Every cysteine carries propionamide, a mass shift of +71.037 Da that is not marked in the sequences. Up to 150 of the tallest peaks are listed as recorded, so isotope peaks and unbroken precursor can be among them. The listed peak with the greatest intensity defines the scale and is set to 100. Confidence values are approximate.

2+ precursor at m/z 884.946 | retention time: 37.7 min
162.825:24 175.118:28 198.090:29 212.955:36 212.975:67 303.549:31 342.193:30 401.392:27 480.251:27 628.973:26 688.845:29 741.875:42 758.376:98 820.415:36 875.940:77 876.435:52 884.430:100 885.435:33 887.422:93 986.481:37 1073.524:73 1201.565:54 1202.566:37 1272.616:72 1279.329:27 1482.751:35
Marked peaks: 175.118 -> y1 +R; 758.376 -> y7; 887.422 -> y8 +E; 986.481 -> y9 +V; 1073.524 -> y10 +S; 1201.565 -> y11 +Q; 1272.616 -> y12 +A; 1482.751 -> y14 +PL; 741.875 -> y14²⁺; 480.251 -> b5-NH3; 875.940 -> parent-H2O²⁺; 876.435 -> parent-H2O²⁺ isotope; 1202.566 -> y11 isotope
Top candidate: QGTPLAQSVEGPSENVR
Confidence: almost certain, 99%
Modified residues: none
Elemental formula: C73H121N23O28
Bonds covered: 8 of 16
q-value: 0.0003
Protein match: Cytochrome b-c1 complex subunit 1, mitochondrial (UQCRC1, P31800)
Neutral mass: 1767.877 Da

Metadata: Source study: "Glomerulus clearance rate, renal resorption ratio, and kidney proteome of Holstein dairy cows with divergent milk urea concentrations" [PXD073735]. Organism: Bos taurus. Conditions of this sample: strain: German Holstein; material: kidney cortex and medulla; medium: total mixed ration, 15% crude protein. Protease: trypsin. Measurements were performed with Q Exactive HF as the instrument.